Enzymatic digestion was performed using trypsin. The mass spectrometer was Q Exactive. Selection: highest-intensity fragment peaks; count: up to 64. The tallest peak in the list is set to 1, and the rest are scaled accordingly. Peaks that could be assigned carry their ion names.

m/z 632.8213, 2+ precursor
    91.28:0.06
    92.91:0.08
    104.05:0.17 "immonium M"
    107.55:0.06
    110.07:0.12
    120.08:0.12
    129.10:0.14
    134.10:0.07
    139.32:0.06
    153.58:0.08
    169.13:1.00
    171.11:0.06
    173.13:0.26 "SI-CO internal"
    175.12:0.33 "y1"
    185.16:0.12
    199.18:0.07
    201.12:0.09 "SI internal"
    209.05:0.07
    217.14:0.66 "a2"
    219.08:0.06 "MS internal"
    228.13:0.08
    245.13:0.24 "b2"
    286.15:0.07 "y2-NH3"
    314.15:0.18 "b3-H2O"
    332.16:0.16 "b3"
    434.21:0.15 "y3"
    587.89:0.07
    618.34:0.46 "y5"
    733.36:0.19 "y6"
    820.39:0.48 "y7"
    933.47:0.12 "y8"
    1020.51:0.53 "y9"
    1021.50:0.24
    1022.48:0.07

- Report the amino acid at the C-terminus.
  Arginine, i.e. R.

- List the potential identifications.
  #1 LMSISDALMQR (prob. 99%)

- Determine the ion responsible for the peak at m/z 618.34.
  Assignment for m/z 618.34: y5, i.e. the last 5 residues (ALMQR), charge 1+.

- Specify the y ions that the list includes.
  y1, y3, y5, y6, y7, y8 and y9.